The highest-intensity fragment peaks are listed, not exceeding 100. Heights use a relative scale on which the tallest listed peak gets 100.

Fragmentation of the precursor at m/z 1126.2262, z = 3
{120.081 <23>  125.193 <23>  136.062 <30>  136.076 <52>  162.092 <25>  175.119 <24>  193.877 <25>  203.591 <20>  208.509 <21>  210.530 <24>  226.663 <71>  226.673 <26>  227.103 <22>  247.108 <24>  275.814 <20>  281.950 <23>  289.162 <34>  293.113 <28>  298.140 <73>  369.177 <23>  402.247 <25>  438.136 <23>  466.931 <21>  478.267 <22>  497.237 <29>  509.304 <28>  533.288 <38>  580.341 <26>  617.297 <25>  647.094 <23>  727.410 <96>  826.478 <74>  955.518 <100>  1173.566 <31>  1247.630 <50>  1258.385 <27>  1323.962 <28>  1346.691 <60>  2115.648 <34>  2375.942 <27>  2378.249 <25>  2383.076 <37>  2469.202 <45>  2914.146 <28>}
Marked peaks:
120.081  imm. F
136.076  imm. Y
175.119  y(1)
227.103  internal-PE
289.162  y(3)
293.113  internal-EY
298.140  internal-PEA
369.177  internal-PEAA
402.247  y(4)
497.237  internal-PEAAQ
509.304  b(2)
533.288  y(5)
580.341  b(3)
727.410  b(4)
826.478  b(5)
955.518  b(6)
1173.566  y(11)-CH4SO
1247.630  b(8)
1346.691  b(9)
Putative IDs:
#1 [+304.2071]-GFAFVEYEVPEAAQLALEQM[+15.9949]NSVMLGGR, 90%
PTMs: a TMTpro tag on the N-terminus and oxidation on M20
Formula: C144[13C]7H235N35[15N]2O46S2
Monoisotopic mass: 3375.6804 Da
Precursor error: -7.0 ppm
Intensity explained: 54%
Organism: Homo sapiens
Observed mass: 3375.657 Da
Residues whose order the peaks leave open: G1-F2, Y7-E8, P10-V23

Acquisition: Sample species: Homo sapiens. Experimental condition: strain: LNCaP; material: nuclear lysate. Protease: trypsin. For these measurements the instrument was Orbitrap Exploris 480 and fragmentation was done by HCD.